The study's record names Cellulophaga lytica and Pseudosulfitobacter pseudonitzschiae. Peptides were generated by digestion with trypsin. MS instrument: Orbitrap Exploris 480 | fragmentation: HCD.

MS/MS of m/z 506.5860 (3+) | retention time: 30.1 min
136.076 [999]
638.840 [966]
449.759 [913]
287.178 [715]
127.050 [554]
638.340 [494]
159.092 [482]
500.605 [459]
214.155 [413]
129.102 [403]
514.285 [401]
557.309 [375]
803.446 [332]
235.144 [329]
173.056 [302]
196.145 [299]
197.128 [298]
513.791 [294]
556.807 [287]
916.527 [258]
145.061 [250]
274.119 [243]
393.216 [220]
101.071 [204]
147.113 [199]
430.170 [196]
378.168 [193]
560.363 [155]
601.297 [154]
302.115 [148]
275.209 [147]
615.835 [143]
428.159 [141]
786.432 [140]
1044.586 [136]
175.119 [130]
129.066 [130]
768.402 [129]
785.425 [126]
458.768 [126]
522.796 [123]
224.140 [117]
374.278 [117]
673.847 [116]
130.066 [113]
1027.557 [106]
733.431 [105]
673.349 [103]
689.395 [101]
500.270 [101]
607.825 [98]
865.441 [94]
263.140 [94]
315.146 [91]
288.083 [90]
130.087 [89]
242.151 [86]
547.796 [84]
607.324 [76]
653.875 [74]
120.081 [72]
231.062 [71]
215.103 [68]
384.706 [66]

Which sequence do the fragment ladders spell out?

From precursor m/z 506.5860 and charge 3+, the neutral mass comes to 1516.736 Da.

y ions: C-terminus first, starting mass water plus a proton (19.018):
y1 147.113: +128.095 = K
y2 275.209: +128.096 = K
y3 374.278: +99.069 = V
y4 560.363: +186.085 = W
y5 689.395: +129.032 = E
y6 803.446: +114.051 = N
y7 916.527: +113.081 = L/I
y8 1044.586: +128.059 = Q
What is left from the last y ion to MH+: 473.16 = a gap that this step does not resolve

b ladder (N-terminus first), start = proton (1.007):
b2 173.056: +172.049 = possibly D + G (order not shown)
b3 288.083: +115.027 = D

The complement of y 1044.586 lies 186.08 from b 288.083: W

Partial sequence: (172.049 Da)DWQLNEWVKK. Leu and Ile weigh the same, so both are written L.

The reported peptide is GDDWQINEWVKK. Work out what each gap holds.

- GD: calculated 172.048, observed 172.049
Total: 1516.731 Da calculated, 1516.736 Da from the precursor.

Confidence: 99%
Explained peaks:
immonium Q 101.07
y1-H2O 129.10
y1-NH3 130.09
a2 145.06
y1 147.11
immonium W 159.09
b2 173.06
y2 275.21
b3 288.08
y3 374.28
y6-H2O²⁺ 393.22
int(DWQ) 430.17
y7-H2O²⁺ 449.76
y7²⁺ 458.77
y8-H2O²⁺ 513.79
y8-NH3²⁺ 514.29
y8²⁺ 522.80
y4 560.36
y9-NH3²⁺ 607.32
y9-NH3²⁺ iso1 607.83
y9²⁺ 615.84
y10²⁺ 673.35
y10²⁺ iso1 673.85
y5 689.40
y6-H2O 785.43
y6 803.45
y7 916.53
y8-NH3 1027.56
y8 1044.59